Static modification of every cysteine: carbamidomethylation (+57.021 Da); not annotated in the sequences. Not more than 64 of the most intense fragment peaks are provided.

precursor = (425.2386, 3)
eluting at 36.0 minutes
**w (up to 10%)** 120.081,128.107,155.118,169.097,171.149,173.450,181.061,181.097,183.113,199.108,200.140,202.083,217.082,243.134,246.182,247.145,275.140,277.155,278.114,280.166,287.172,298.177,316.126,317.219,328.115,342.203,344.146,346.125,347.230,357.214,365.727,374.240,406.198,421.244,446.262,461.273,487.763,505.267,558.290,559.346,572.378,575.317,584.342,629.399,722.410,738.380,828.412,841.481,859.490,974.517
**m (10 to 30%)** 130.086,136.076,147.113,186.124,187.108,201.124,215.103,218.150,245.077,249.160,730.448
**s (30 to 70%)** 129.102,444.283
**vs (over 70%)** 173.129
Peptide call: TVVDETGKPTVK
Confidence: near certain, 99%
Not ruled out: none close
Calculated monoisotopic mass: 1272.6925 Da | Share of listed intensity explained: 70% | Protein's organism: Fusobacterium nucleatum | Observed mass: 1272.694 Da | Residues whose order the peaks leave open: T1-V2
Labelled peaks: y1+ (147.113) | y2+ (246.182) | y3+ (347.230) | y4+ (444.283) | y5+ (572.378) | y6+ (629.399) | y7+ (730.448) | y7++ (365.727) | y8+ (859.490) | y9+ (974.517) | y9++ (487.763) | b2+ (201.124) | y1-H2O+ (129.102) | y1-NH3+ (130.086) | y7-NH3++ (357.214) | y8-H2O+ (841.481) | y8-H2O++ (421.244) | b2-H2O+ (183.113) | a2+ (173.129) | internal PT-H2O (181.097) | internal GK (186.124) | internal VD-CO (187.108) | internal PT (199.108) | internal VD (215.103) | internal DE-CO (217.082) | internal DE (245.077) | internal PTV-H2O (280.166) | internal TGK (287.172) | internal PTV (298.177) | internal DET-H2O (328.115) | internal VDE (344.146) | internal DET (346.125)
Looks chimeric with: KYLEVAK (2+, m/z 425.76): y2+ (218.150) | y3+ (317.219) | y4+ (446.262) | y5+ (559.346) | y6+ (722.410)

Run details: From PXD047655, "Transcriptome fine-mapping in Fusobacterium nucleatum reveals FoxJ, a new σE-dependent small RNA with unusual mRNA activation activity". The sample analysed here came from Fusobacterium nucleatum subsp. nucleatum ATCC 23726. Sample conditions: strain: ATCC 23726; material: cells; genome: NZ_CP028109.1. Digest: trypsin. Spectra were acquired by HCD fragmentation; the instrument was Orbitrap Fusion.